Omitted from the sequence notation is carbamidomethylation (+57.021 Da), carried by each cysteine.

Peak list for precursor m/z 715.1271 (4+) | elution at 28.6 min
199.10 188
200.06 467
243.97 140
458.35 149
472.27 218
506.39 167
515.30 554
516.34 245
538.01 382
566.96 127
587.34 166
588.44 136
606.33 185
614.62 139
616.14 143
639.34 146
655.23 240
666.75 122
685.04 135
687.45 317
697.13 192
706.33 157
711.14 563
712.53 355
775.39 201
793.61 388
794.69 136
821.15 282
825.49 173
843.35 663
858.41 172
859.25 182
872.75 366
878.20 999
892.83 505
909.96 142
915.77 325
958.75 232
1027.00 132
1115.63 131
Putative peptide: ILGNHGVDHMVVGKRPGQTAETGQTVR
P(correct): 90%
Mods: none
Elemental formula: C120H201N41O38S
Calculated monoisotopic mass: 2856.4777 Da
Precursor mass error: +0.6 ppm
Intensity explained: 46%
Bond coverage: 10 of 26
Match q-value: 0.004
Protein: UDP-N-acetylglucosamine 1-carboxyvinyltransferase (murA, A9W480)
Residues: 56-82
Neutral mass: 2856.479 Da
Stretches of unproven order: G3-N4, G6-D8, G13-T19, A20-R27
Ion assignments:
199.10 188 a(2)
200.06 467 ?
243.97 140 ?
458.35 149 ?
472.27 218 b(9)^2
506.39 167 ?
515.30 554 ?
516.34 245 ?
538.01 382 b(10)^2
566.96 127 ?
587.34 166 b(11)^2
588.44 136 ?
606.33 185 ?
614.62 139 ?
616.14 143 ?
639.34 146 y(18)^3
655.23 240 ?
666.75 122 b(19)^3
685.04 135 y(19)^3
687.45 317 ?
697.13 192 ?
706.33 157 ?
711.14 563 ?
712.53 355 ?
775.39 201 y(22)^3
793.61 388 y(15)^2
794.69 136 ?
821.15 282 y(23)^3
825.49 173 ?
843.35 663 y(16)^2
858.41 172 ?
859.25 182 ?
872.75 366 ?
878.20 999 y(25)^3
892.83 505 y(17)^2
909.96 142 ?
915.77 325 y(26)^3
958.75 232 ?
1027.00 132 y(19)^2
1115.63 131 ?

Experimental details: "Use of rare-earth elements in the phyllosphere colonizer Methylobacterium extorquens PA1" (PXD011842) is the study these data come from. Source organism: Methylorubrum extorquens PA1. Sample conditions: strain: PA1; material: bacterial cells. Proteolytic enzyme: trypsin. Instrument used: Orbitrap Fusion. Fragmentation used: HCD. Fragment m/z values are accurate only to about 0.5.